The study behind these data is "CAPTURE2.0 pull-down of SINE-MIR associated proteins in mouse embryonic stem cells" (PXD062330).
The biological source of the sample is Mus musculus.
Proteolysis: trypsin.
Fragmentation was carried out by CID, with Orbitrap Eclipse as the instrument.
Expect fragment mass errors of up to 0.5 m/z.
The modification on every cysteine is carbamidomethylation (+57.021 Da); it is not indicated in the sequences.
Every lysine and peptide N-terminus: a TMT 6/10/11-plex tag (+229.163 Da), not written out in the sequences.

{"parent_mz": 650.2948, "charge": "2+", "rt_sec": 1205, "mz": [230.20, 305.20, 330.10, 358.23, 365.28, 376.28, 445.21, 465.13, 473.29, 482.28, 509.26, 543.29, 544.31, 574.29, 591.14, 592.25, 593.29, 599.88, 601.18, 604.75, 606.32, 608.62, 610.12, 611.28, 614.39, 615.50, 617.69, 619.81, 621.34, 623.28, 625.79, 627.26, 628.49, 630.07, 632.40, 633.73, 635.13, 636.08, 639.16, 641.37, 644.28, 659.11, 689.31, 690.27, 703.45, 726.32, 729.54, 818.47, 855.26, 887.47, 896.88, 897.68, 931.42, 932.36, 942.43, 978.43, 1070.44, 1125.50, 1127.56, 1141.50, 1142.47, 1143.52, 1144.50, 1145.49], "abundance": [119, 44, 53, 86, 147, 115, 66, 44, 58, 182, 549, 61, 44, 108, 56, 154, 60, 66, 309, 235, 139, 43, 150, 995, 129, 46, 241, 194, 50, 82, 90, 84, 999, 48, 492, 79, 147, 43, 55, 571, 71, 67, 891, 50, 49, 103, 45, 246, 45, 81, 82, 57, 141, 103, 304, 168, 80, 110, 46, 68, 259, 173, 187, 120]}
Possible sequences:
1) QSEDECFR, probability 0.99
Modifications: only the fixed ones | Elemental formula: C50[13C]4H83N14[15N]O20S | Calculated monoisotopic mass: 1298.5764 Da | Precursor mass error: -1.0 ppm | Explained intensity: 37% | Cleavages seen: 7 of 7 | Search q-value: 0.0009
Fragment matches:
mz,ion
482.28,y3
611.28,y4
726.32,y5
855.26,y6
942.43,y7
358.23,b1
445.21,b2
574.29,b3
689.31,b4
818.47,b5
978.43,b6
1125.50,b7
305.20,y2-NH3
641.37,precursor-H2O++
690.27,b4 isotope